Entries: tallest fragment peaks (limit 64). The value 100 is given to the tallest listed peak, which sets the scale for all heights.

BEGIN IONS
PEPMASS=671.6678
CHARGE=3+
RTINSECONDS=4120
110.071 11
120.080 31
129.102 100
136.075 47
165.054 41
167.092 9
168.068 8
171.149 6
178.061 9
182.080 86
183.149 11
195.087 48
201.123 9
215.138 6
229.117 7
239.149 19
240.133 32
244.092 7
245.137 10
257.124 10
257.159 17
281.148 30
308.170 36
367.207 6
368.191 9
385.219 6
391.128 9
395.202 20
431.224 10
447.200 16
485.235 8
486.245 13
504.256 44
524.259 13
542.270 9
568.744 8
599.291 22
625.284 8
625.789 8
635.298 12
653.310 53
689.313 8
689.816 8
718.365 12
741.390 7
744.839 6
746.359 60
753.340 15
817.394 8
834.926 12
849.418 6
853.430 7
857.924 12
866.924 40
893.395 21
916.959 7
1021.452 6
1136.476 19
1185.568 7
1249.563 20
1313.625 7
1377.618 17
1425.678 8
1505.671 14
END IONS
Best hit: GHLSFGFM[Oxidation]QDLQQKVVY
Confidence: 0.99
Close rivals: nothing close
PTMs: oxidation on M8
Formula: C92H137N23O26S
Intensity explained: 63%
Bond coverage: 15 of 16
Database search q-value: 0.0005
Protein: Macrosialin (CD68, P34810)
Position in protein: 221-237
Organism: Homo sapiens
Observed mass: 2011.982 Da
Stretches of unproven order: G1-H2
Identified fragments: y1 = 182.080, y2 = 281.148, b2 = 195.087, b3 = 308.170, b4 = 395.202, b5 = 542.270, b6 = 599.291, b7 = 746.359, b8 = 893.395, b8++ = 447.200, b9 = 1021.452, b10 = 1136.476, b10++ = 568.744, b11 = 1249.563, b11++ = 625.284, b12 = 1377.618, b12++ = 689.313, b13 = 1505.671, b13++ = 753.340, b14++ = 817.394, b15++ = 866.924, b5-H2O = 524.259, b11-CH4SO = 1185.568, b12-CH4SO = 1313.625, b15-H2O++ = 857.924, a2 = 167.092, a4 = 367.207, a7 = 718.365, internal LS = 201.123, internal DL = 229.117, internal QD = 244.092, internal QQ = 257.124, internal QK = 257.159, internal QQK = 385.219, internal M[Oxidation]QD = 391.128, internal QDLQ = 485.235, immonium H = 110.071, immonium F = 120.080, immonium Y = 136.075, b11++ isotope = 625.789, b12++ isotope = 689.816

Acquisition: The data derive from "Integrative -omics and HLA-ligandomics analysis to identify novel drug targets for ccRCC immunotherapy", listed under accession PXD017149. Origin (species): Homo sapiens. The analysis was done without digesting the sample with a protease. Peptides were fragmented with HCD and the spectra were recorded on LTQ Orbitrap.